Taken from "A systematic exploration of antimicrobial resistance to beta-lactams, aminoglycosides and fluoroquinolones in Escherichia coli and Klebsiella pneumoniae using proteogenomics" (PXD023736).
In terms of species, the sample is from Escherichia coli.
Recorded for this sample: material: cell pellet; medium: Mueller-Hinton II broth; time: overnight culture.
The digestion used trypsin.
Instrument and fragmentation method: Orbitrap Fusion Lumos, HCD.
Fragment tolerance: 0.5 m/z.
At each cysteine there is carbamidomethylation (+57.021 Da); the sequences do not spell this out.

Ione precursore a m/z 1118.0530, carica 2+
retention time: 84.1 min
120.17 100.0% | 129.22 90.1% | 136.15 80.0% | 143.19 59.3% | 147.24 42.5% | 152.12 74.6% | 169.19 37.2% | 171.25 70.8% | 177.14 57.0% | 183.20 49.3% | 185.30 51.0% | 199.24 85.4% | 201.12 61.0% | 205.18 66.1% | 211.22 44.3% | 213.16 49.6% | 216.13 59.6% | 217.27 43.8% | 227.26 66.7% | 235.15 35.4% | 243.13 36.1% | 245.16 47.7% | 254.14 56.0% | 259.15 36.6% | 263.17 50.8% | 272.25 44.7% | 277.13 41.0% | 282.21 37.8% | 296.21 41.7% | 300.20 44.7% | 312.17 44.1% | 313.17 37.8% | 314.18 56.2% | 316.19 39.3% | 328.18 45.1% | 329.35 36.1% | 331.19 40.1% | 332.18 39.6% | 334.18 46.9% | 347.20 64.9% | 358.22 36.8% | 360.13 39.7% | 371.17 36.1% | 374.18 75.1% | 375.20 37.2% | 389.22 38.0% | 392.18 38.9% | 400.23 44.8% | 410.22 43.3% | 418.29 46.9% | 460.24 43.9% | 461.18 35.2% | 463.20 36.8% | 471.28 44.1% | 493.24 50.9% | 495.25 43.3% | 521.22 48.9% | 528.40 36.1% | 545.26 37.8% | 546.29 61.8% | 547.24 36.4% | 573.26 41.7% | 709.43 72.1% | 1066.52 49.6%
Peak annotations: y3+ +SLK 347.20; y4+ +A 418.29; y5+ +K 546.29; y6+ +Y 709.43; y9+ +LED 1066.52; b2+ +GF 205.18; b3+ +E 334.18; a2+ 177.14; imm F 120.17; imm Y 136.15
What it could be:
- GFEM(+15.99)DFAELLLEDYKASLK - 90%
Formula: C102H155N21O33S; Explained intensity: 20%; Backbone bonds with an ion: 7 of 18; Neutral mass: 2234.091 Da; Order not shown by the fragments: G1-F2, M4-L10, L11-D13, S17-K19